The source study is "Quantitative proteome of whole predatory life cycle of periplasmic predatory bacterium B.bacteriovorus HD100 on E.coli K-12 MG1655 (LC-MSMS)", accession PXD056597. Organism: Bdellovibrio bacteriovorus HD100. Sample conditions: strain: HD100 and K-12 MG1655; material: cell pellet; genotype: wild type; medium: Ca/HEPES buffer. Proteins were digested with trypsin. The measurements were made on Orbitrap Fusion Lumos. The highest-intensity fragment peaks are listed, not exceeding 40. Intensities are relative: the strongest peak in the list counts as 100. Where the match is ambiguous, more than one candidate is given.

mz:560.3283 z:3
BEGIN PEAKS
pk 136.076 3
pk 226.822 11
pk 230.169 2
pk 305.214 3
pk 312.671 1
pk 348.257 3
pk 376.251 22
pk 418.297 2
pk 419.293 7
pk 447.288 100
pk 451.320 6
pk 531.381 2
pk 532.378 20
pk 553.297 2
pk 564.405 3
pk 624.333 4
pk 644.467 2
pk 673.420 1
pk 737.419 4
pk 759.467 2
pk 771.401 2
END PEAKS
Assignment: (tmtpro)-M(ox)TALYSQIK(tmtpro) - 0.90
Modified residues: a TMTpro tag on the N-terminus, oxidation on M1 and a TMTpro tag on K9
Monoisotopic mass: 1677.9621 Da
Intensity explained: 13%
Bond coverage: 5 of 8
Species: Bdellovibrio bacteriovorus
Order not fixed by the main ion series: M1-T2, Y5-Q7
Fragment ions:
451.320 → y1
737.419 → b4
624.333 → b3
564.405 → y2
305.214 → tag ion
136.076 → immonium Y
553.297 → b2
673.420 → b4-CH4SO